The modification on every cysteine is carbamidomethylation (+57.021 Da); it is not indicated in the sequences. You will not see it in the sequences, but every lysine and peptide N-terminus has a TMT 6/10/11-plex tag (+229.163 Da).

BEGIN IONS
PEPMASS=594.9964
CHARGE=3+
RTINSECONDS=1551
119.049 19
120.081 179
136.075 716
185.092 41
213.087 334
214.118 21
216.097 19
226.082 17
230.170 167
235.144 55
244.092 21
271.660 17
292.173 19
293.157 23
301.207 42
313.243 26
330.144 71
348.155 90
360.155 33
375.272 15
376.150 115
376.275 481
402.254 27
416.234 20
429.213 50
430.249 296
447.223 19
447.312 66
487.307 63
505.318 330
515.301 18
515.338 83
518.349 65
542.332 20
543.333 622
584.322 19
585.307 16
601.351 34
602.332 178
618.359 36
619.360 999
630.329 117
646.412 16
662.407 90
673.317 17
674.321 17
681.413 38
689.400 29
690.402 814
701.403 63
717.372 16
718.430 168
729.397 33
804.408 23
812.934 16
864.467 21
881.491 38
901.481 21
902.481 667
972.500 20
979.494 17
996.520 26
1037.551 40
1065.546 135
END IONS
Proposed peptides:
- AEIFPDYVNEK (90%)
Formula: C77[13C]8H129N15[15N]2O24; Matched intensity: 87%; Protein: NmrA-like domain-containing protein (CTHT_0072310, G0SFV9); Protein's organism: Chaetomium thermophilum; Precursor neutral mass: 1781.967 Da; Stretches of unproven order: none
What each peak is:
ion	m/z
y3	619.360
b4	690.402
imm. Y	136.075
b6	902.481
b3	543.333
y1	376.275
internal PD	213.087
y2	505.318
b2	430.249
imm. F	120.081
y3-17	602.332
y4	718.430
intact tag	230.170
b7	1065.546
internal PDY	376.150
a4	662.407
a3	515.338
y4-17	701.403
y2-18	487.307
b1	301.207
internal PD-28	185.092
a7	1037.551
y5	881.491
y3-18	601.351
internal FPD	360.155
a2	402.254
y6	996.520
internal VN	214.118
internal NE	244.092
y5-17	864.467
internal NE-28	216.097
y6-17	979.494
internal NE-18	226.082
Further peaks fit a co-eluting peptide: FPENSVSLYAAK (3+), giving y2 447.312, y3 518.349, y4 681.413, b4 717.372, b5 804.408

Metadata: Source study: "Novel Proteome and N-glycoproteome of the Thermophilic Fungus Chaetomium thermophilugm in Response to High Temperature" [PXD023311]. The sample is from Thermochaetoides thermophila. Sample details: strain: CGMCC 3.17990; material: mycelium; medium: CCM medium; time: 3 days growth; temperature: 30, 50 and 55 °C mixed in one TMT set; fraction: 13. The enzyme used for digestion was trypsin. Fragmentation was carried out by HCD, with Q Exactive Plus as the instrument.